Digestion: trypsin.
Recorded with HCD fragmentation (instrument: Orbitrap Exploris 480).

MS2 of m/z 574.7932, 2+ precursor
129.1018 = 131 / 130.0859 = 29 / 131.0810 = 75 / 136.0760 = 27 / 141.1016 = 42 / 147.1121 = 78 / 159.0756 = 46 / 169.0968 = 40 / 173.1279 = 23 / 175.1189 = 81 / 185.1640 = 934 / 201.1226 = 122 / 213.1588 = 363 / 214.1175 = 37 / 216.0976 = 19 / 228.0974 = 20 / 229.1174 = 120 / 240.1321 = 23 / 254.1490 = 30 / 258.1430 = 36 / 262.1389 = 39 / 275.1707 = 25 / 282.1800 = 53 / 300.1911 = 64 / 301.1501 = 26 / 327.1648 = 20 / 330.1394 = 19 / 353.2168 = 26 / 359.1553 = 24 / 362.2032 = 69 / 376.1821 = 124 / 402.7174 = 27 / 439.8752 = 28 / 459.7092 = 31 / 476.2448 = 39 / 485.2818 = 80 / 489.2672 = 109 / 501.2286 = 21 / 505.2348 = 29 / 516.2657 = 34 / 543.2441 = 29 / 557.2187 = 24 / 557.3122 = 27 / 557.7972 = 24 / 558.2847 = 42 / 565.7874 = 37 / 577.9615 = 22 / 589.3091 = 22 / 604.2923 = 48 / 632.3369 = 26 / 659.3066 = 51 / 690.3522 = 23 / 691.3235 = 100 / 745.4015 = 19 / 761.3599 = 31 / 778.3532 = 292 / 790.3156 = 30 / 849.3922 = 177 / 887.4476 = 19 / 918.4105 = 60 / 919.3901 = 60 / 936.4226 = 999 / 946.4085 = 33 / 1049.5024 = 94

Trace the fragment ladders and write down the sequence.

With m/z 574.7932 and charge 2+, the precursor has a neutral mass of 1147.572 Da.

Take water plus a proton (19.018) as the start and read the y series from the C-terminus:
y1 147.1121: +128.0943 = K
y2 262.1389: +115.0268 = D
y3 376.1821: +114.0432 = N
y4 489.2672: +113.0851 = L/I
y5 604.2923: +115.0251 = D
y6 691.3235: +87.0312 = S
y7 778.3532: +87.0297 = S
y8 849.3922: +71.0390 = A
y9 936.4226: +87.0304 = S
y10 1049.5024: +113.0798 = L/I
From the final y ion to the full peptide (MH+): 99.08 = V

b ladder as read from the N-terminus, with a proton (1.007) as the base:
b2 213.1588: +212.1515 = a gap that may be L/I + V (this step gives no order)
b3 300.1911: +87.0323 = S
b(n) 887.4476: +587.2565 = a gap (residues unknown)
Taking water and the last b ion from MH+ leaves 243.12 = a gap that may be D + K, or R + S (this step gives no order)

The peptide that matches is VLSASSDLNDK, with a calculated mass of 1147.572 Da. Telling L from I takes more than these masses.

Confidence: almost certain
Ions assigned: y1-H2O at 129.1018 | y1-NH3 at 130.0859 | int SA-CO at 131.0810 | y1 at 147.1121 | int SA at 159.0756 | int LS-CO at 173.1279 | a2 at 185.1640 | int LS at 201.1226 | b2 at 213.1588 | int DL at 229.1174 | y2 at 262.1389 | b3-H2O at 282.1800 | b3 at 300.1911 | b4-H2O at 353.2168 | y3-NH3 at 359.1553 | y3 at 376.1821 | y9-H2O++ at 459.7092 | y4 at 489.2672 | p-H2O++ at 565.7874 | y5 at 604.2923 | y6 at 691.3235 | y7 at 778.3532 | y8 at 849.3922 | b9 at 887.4476 | y9-H2O at 918.4105 | y9-NH3 at 919.3901 | y9 at 936.4226 | y10 at 1049.5024